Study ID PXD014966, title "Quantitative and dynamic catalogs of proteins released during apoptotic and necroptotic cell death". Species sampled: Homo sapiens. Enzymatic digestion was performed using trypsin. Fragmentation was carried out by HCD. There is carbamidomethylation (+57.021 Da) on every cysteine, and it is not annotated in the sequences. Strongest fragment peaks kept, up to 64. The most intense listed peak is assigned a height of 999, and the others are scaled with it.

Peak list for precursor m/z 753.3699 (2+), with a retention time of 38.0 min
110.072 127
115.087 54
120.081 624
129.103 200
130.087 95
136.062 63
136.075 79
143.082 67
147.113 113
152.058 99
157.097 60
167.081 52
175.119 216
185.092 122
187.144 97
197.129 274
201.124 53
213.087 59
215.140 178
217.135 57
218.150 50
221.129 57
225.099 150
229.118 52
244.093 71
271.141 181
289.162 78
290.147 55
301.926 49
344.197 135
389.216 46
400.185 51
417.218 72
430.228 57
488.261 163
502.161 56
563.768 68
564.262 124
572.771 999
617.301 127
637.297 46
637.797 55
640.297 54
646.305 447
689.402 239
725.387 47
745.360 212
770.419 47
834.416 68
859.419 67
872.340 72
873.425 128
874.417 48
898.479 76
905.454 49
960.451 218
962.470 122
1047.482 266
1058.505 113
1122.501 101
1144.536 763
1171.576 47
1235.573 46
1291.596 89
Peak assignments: 175.12 = y1 +R, 290.15 = y2 +D, 389.22 = y3 +V, 834.42 = y8, 905.45 = y9 +A, 962.47 = y10 +G, 1122.50 = y11 +C, 143.08 = b2 +AA, 271.14 = b3 +Q, 770.42 = y8-64, 898.48 = y10-64, 1058.51 = y11-64, 115.09 = a2
Peptide: AAQLCGAGM(+15.99)AAVVDR (prob. 0.90)
Chemical formula: C60H104N20O21S2; Error: +8.4 ppm; Explained intensity: 14%; Species: Homo sapiens; Observed mass: 1504.725 Da; Order not shown by the fragments: G8-V12
Further peaks fit a co-eluting peptide: ITFPSSQQEAQNR, charge 2, m/z 753.37; its peaks: 215.14 = b2, 289.16 = y2, 417.22 = y3, 488.26 = y4, 617.30 = y5, 745.36 = y6, 873.43 = y7, 960.45 = y8, 1047.48 = y9, 1144.54 = y10